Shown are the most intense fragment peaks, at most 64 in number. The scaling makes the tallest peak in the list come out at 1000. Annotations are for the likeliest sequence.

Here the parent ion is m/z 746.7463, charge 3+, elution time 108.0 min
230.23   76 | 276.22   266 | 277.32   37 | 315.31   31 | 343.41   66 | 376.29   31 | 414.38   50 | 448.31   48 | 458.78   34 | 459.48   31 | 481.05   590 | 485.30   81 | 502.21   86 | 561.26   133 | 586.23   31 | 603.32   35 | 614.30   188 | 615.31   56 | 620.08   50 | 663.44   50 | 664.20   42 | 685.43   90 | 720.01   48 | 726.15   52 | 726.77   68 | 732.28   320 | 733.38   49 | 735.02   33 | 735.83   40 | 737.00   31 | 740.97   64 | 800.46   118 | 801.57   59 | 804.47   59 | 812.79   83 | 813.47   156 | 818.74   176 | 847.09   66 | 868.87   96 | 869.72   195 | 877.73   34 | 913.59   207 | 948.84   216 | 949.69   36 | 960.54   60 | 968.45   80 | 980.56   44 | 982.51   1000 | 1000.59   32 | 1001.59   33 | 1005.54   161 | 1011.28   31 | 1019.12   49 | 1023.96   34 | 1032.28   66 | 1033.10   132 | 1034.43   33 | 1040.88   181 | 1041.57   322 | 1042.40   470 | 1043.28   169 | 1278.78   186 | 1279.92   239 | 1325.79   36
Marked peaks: 276.22 is y2 +TR; 502.21 is y4 +PE; 603.32 is y5 +T; 960.54 is y6 +K(tmt); 481.05 is y6^2+; 620.08 is y8^2+ +YD; 1325.79 is y9 +S; 663.44 is y9^2+; 720.01 is y10^2+ +L; 812.79 is y11^2+ +W; 948.84 is y14^2+ +AAE; 343.41 is b1 +(tmt)-L; 414.38 is b2 +A; 485.30 is b3 +A; 614.30 is b4 +E; 800.46 is b5 +W; 913.59 is b6 +L; 1000.59 is b7 +S; 1278.78 is b9 +YD; 818.74 is b10^2+ +K(tmt); 982.51 is b13^2+ +TPE; 315.31 is a1; 615.31 is b4 iso1; 801.57 is b5 iso1
Top hit: (tmt)-LAAEWLSYDK(tmt)TPETR 0.99
Mods: a TMT 6/10/11-plex tag on the N-terminus and a TMT 6/10/11-plex tag on K10
Theoretical neutral mass: 2237.2098 Da
Matched intensity: 49%
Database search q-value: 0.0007
From protein: Phosphoglucomutase (PAPYR_2084, A0ABQ8UQT0)
Organism: Paratrimastix pyriformis
Observed mass: 2237.217 Da

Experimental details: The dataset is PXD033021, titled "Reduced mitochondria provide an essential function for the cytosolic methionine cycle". The sample originates from Paratrimastix pyriformis. Conditions of this sample: material: cells; tmt channels: differential centrifugation subcellular fractions (LOPIT). enzyme=trypsin. Acquisition: CID on Orbitrap Fusion. Fragments were measured at unit resolution, so match them within 0.5 m/z.